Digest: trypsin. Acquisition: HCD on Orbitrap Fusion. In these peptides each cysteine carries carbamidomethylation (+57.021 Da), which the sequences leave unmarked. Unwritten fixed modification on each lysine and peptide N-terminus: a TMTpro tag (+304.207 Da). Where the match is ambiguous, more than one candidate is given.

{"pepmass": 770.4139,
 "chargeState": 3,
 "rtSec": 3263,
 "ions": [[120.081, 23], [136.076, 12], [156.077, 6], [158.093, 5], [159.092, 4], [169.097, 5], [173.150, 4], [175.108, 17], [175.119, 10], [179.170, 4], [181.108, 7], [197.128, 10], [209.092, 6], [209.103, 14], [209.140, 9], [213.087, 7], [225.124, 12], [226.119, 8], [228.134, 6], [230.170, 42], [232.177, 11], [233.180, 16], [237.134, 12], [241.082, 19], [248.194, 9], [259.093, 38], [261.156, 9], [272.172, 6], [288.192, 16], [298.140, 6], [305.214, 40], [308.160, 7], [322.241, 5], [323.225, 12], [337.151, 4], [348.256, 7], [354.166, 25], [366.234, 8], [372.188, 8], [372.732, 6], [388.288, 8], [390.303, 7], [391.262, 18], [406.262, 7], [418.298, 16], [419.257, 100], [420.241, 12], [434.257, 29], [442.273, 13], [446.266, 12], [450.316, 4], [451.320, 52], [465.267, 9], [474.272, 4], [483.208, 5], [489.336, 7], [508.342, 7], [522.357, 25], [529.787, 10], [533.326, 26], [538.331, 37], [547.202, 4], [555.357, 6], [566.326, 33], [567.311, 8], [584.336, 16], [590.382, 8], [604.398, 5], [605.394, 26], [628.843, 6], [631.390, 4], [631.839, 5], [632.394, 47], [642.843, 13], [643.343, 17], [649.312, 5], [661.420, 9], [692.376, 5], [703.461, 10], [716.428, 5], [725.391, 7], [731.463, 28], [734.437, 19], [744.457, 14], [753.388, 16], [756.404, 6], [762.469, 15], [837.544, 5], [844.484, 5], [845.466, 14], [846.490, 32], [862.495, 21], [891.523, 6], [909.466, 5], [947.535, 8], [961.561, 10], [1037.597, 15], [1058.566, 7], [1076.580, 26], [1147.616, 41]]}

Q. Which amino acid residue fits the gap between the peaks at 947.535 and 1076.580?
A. The gap equals 129.045 and corresponds to glutamate (E), which has a residue mass of 129.043.

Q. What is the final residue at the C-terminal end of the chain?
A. Lysine (K)

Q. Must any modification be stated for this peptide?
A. Yes, the peptide carries oxidation on M13.

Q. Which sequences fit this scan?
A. EVVVDTEAHVQEM(ox)AK
Match confidence: firm, 99%

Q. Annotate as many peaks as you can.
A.
y1	451.320
y2	522.357
b1	434.257
b2	533.326
b3	632.394
b4	731.463
b5	846.490
b6	947.535
b7	1076.580
b8	1147.616
b9++	642.843
b10++	692.376
b11++	756.404
y3-CH4SO	605.394
y4-CH4SO	734.437
y5-CH4SO	862.495
y5-NH3	909.466
y6-CH4SO	961.561
b7-H2O	1058.566
a1	406.262
a3	604.398
tag ion	305.214
b9++ M+1	643.343